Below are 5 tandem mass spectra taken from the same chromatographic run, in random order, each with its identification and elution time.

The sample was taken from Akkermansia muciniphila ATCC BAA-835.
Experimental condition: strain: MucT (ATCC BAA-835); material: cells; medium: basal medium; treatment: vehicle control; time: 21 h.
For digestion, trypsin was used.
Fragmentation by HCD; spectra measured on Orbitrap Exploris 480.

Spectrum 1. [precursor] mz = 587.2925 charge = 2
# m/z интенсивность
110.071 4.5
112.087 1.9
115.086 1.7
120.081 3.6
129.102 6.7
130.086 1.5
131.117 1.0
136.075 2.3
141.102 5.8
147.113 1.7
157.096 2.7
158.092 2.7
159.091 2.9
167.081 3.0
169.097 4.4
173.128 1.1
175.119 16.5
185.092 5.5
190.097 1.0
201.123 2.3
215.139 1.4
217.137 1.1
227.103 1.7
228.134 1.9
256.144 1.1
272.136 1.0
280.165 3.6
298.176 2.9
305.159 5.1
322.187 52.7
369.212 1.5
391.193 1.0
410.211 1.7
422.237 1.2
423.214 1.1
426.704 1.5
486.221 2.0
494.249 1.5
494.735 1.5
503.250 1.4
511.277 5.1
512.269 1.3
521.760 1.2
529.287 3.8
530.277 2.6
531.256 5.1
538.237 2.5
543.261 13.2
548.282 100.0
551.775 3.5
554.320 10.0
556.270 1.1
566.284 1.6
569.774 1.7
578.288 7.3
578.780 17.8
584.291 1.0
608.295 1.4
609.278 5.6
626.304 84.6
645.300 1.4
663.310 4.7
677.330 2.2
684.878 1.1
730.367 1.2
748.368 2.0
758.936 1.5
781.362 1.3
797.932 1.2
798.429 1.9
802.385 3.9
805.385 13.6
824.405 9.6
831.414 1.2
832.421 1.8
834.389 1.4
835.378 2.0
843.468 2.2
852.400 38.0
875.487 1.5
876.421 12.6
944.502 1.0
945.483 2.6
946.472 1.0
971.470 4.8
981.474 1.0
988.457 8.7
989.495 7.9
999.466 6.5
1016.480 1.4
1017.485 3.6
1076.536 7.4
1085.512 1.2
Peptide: PSLAGAEPEFR [strong]
Fragment assignments: R-NH3 immonium at 112.09, F immonium at 120.08, a(2) at 157.10, y(1)-NH3 at 158.09, b(2)-H2O at 167.08, SL-CO internal at 173.13, y(1) at 175.12, b(2) at 185.09, SL internal at 201.12, EP internal at 227.10, b(3)-H2O at 280.17, b(3) at 298.18, y(2)-NH3 at 305.16, y(2) at 322.19, b(4) at 369.21, y(4)-H2O at 530.28, y(4)-NH3 at 531.26, y(4) at 548.28, p-H2O++ at 578.29, p-NH3++ at 578.78, y(5) at 677.33, y(6) at 748.37, y(7) at 805.39, b(9)-H2O at 834.39, b(9) at 852.40, y(8) at 876.42, b(10)-H2O at 981.47, y(9) at 989.50, b(10) at 999.47, y(10) at 1076.54
RT: 28.1 min

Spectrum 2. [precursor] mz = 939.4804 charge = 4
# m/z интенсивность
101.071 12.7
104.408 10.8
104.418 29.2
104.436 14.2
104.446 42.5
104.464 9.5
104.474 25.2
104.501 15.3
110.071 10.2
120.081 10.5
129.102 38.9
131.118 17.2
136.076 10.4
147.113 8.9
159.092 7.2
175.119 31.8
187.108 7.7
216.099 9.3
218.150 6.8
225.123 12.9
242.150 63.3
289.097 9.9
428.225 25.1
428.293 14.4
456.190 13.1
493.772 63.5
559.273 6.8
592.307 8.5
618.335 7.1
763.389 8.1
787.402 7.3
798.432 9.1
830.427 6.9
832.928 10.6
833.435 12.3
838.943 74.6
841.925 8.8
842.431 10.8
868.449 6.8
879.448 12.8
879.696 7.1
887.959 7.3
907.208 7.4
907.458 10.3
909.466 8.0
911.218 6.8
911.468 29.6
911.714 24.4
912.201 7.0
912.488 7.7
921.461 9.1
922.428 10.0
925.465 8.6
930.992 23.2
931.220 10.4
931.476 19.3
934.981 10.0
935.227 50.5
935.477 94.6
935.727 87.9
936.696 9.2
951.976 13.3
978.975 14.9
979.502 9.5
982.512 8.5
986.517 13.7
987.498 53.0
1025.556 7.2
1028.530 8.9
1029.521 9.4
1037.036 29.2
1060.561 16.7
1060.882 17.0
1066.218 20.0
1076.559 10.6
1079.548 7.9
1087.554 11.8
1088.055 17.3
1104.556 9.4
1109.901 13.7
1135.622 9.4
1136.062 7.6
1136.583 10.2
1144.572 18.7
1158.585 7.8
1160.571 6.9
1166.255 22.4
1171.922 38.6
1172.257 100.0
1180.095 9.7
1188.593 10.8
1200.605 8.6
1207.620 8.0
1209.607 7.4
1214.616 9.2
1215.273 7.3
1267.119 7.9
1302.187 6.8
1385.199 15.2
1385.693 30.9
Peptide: IQWMPRPIISC(+71.04)ANTVAENMGIRTDSPLASEARR [strong]
Fragment assignments: Q immonium at 101.07, W immonium at 159.09, y(1) at 175.12, b(2)-NH3 at 225.12, b(2) at 242.15, b(3) at 428.23, y(9)++ at 493.77, b(4) at 559.27, y(5) at 618.34, y(21)+++ at 763.39, y(15)++ at 830.43, b(14)-H2O++ at 832.93, b(14)-H2O++ M+1 at 833.44, b(14)++ at 841.93, b(14)++ M+1 at 842.43, b(7) at 909.47, p-H2O++++ at 934.98, p-NH3++++ at 935.23, p-NH3++++ M+1 at 935.48, p-NH3++++ M+2 at 935.73, y(17)++ at 951.98, y(18)-NH3++ at 978.98, b(17)-H2O++ at 982.51, y(18)++ at 987.50, y(19)-NH3++ at 1028.53, y(19)++ at 1037.04, y(29)+++ at 1066.22, y(20)++ at 1087.55, y(20)++ M+1 at 1088.06, y(30)+++ at 1109.90, y(21)-NH3++ at 1136.06, y(21)++ at 1144.57, y(31)+++ at 1171.92, y(31)+++ M+1 at 1172.26, y(22)++ at 1180.10, y(32)+++ at 1214.62, y(23)++ at 1267.12, b(24)++ at 1385.20, b(24)++ M+1 at 1385.69
RT: 39.0 min

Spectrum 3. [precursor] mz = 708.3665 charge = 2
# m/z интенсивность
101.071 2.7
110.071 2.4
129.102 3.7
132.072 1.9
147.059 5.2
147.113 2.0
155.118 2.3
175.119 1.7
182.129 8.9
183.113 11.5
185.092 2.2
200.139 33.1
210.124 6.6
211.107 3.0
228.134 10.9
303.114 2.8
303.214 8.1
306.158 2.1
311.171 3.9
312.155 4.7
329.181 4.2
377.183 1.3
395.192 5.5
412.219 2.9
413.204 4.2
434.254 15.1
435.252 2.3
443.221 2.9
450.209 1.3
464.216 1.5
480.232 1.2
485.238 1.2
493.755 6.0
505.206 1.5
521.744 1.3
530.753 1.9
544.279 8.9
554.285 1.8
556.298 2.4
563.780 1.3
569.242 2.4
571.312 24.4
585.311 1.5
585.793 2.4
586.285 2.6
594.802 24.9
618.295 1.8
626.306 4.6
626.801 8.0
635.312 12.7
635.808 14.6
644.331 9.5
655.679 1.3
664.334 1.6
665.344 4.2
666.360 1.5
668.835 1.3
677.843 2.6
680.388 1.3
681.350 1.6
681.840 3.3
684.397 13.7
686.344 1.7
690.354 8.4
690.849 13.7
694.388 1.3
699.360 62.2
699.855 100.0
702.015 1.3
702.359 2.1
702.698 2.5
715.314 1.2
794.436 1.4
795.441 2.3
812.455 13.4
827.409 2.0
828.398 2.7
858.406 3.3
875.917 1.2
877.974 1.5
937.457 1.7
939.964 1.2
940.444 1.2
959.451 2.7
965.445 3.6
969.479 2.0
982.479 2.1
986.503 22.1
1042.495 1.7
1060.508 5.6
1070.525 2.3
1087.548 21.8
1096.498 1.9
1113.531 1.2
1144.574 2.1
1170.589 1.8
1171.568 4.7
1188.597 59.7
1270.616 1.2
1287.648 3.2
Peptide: QVTTC(+71.04)QLHMRK [strong]
Fragment assignments: a(1) at 101.07, H immonium at 110.07, y(1)-H2O at 129.10, y(1) at 147.11, a(2) at 200.14, b(2)-H2O at 210.12, b(2)-NH3 at 211.11, b(2) at 228.13, C(+71.04)Q internal at 303.11, y(2) at 303.21, b(3)-H2O at 311.17, b(3)-NH3 at 312.16, b(3) at 329.18, b(4)-H2O at 412.22, b(4)-NH3 at 413.20, y(3) at 434.25, y(7)-NH3++ at 485.24, y(7)++ at 493.76, TTC(+71.04)Q internal at 505.21, y(8)++ at 544.28, y(4)-NH3 at 554.29, y(4) at 571.31, y(9)-H2O++ at 585.79, y(9)-NH3++ at 586.29, y(9)++ at 594.80, b(10)-H2O++ at 626.31, b(10)-NH3++ at 626.80, b(10)++ at 635.31, b(10)++ M+1 at 635.81, y(10)++ at 644.33, y(5) at 684.40, p-H2O++ at 699.36, p-NH3++ at 699.86, b(6)-NH3 at 715.31, y(6) at 812.46, b(7)-H2O at 827.41, b(7)-NH3 at 828.40, b(8)-NH3 at 965.45, y(7)-NH3 at 969.48, b(8) at 982.48, y(7) at 986.50, y(8)-NH3 at 1070.53, y(8) at 1087.55, b(9)-NH3 at 1096.50, y(9)-H2O at 1170.59, y(9)-NH3 at 1171.57, y(9) at 1188.60
RT: 10.2 min

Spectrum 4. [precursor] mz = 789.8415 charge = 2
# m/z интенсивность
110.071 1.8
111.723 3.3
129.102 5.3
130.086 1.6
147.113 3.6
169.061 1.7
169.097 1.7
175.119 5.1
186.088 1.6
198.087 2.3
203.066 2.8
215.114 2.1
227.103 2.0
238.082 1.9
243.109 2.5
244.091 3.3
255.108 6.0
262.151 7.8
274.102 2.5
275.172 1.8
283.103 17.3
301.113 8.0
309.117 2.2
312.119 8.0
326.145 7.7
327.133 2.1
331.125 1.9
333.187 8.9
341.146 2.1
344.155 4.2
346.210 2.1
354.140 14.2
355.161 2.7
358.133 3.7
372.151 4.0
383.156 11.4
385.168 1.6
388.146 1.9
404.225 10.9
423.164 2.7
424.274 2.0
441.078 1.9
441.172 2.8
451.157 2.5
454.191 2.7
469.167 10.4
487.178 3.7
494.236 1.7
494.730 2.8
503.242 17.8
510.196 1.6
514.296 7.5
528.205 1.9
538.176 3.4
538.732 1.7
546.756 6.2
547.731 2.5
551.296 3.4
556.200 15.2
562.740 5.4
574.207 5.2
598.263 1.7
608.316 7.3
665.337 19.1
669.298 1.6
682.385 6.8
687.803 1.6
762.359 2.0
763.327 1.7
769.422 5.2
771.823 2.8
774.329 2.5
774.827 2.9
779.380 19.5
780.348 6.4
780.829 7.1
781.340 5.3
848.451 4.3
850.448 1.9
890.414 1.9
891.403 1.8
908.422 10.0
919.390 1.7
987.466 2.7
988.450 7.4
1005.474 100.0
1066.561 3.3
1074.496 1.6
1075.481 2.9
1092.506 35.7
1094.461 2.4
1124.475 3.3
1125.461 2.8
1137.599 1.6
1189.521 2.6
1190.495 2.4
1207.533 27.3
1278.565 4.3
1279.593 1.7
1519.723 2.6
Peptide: EGGGADSPENGGFAASR [very strong]
Fragment assignments: b(2)-H2O at 169.06, y(1) at 175.12, GGA internal at 186.09, DS internal at 203.07, PE internal at 227.10, GGGA internal at 243.11, b(3) at 244.09, y(2) at 262.15, ADS internal at 274.10, b(4)-H2O at 283.10, b(4) at 301.11, GADS internal at 331.13, y(3) at 333.19, PEN internal at 341.15, a(5) at 344.16, b(5)-H2O at 354.14, ENGG internal at 358.13, b(5) at 372.15, y(4) at 404.23, b(6)-H2O at 469.17, b(6) at 487.18, y(10)-H2O++ at 494.24, y(10)-NH3++ at 494.73, y(10)++ at 503.24, y(11)++ at 546.76, y(5) at 551.30, b(7)-H2O at 556.20, b(7) at 574.21, y(6) at 608.32, y(7) at 665.34, y(15)-H2O++ at 687.80, y(8)-NH3 at 762.36, y(8) at 779.38, p-H2O++ at 780.83, y(9)-H2O at 890.41, y(9)-NH3 at 891.40, y(9) at 908.42, y(10)-H2O at 987.47, y(10)-NH3 at 988.45, y(10) at 1005.47, y(11)-H2O at 1074.50, y(11)-NH3 at 1075.48, y(11) at 1092.51, y(12)-H2O at 1189.52, y(12)-NH3 at 1190.50, y(12) at 1207.53, y(13) at 1278.57
RT: 14.5 min

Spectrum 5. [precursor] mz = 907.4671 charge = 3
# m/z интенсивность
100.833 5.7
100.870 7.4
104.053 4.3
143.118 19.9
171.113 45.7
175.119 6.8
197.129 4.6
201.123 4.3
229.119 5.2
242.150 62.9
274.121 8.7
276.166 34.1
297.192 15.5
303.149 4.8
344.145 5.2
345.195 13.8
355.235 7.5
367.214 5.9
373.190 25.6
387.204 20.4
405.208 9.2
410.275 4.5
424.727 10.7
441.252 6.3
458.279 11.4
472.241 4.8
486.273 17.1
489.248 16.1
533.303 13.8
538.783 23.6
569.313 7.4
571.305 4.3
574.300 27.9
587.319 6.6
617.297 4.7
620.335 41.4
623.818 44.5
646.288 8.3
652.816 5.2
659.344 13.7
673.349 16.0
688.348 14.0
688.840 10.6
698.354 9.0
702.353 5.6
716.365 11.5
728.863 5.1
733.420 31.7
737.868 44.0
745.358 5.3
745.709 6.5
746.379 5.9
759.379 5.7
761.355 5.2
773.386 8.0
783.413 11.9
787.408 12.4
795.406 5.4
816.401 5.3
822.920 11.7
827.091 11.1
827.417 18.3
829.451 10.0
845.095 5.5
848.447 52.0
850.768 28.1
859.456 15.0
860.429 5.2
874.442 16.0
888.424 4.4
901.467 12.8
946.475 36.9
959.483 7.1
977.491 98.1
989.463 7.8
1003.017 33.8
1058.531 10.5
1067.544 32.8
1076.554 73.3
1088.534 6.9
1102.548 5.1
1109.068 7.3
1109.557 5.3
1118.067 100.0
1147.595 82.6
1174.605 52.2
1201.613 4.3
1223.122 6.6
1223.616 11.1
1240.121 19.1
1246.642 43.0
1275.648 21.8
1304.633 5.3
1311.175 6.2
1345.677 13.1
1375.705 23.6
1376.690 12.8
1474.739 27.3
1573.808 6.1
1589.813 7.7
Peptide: VAAMLTELC(+71.04)KDVEVAVEDISKETR [strong]
Fragment assignments: M immonium at 104.05, a(2) at 143.12, b(2) at 171.11, y(1) at 175.12, IS internal at 201.12, VE internal at 229.12, b(3) at 242.15, AAM internal at 274.12, y(2) at 276.17, C(+71.04)K internal at 303.15, DVE internal at 344.15, a(4) at 345.20, y(6)++ at 367.21, b(4) at 373.19, y(3)-H2O at 387.20, y(3) at 405.21, y(7)++ at 424.73, a(5) at 458.28, KDVE internal at 472.24, b(5) at 486.27, y(8)++ at 489.25, y(4) at 533.30, y(9)++ at 538.78, b(6)-H2O at 569.31, y(10)++ at 574.30, b(6) at 587.32, y(5) at 620.34, b(11)++ at 623.82, b(12)++ at 673.35, y(12)++ at 688.35, b(7)-H2O at 698.35, b(7) at 716.37, b(13)-H2O++ at 728.86, y(6) at 733.42, b(13)++ at 737.87, b(14)++ at 787.41, y(14)++ at 795.41, b(15)++ at 822.92, y(21)+++ at 827.09, b(8) at 829.45, y(7) at 848.45, y(22)+++ at 850.77, y(15)++ at 859.46, y(23)+++ at 874.44, p-H2O+++ at 901.47, y(16)++ at 946.48, y(8)-H2O at 959.48, y(8) at 977.49, y(17)++ at 1003.02, y(18)++ at 1067.54, y(9) at 1076.55, y(19)-H2O++ at 1109.07, y(19)-NH3++ at 1109.56, y(19)++ at 1118.07, y(10) at 1147.60, y(20)++ at 1174.61, b(22)++ at 1223.12, b(22)++ M+1 at 1223.62, y(21)++ at 1240.12, y(22)++ at 1275.65, y(23)++ at 1311.18, b(12) at 1345.68, y(12) at 1375.71, b(13) at 1474.74, b(14) at 1573.81, y(14) at 1589.81
RT: 56.1 min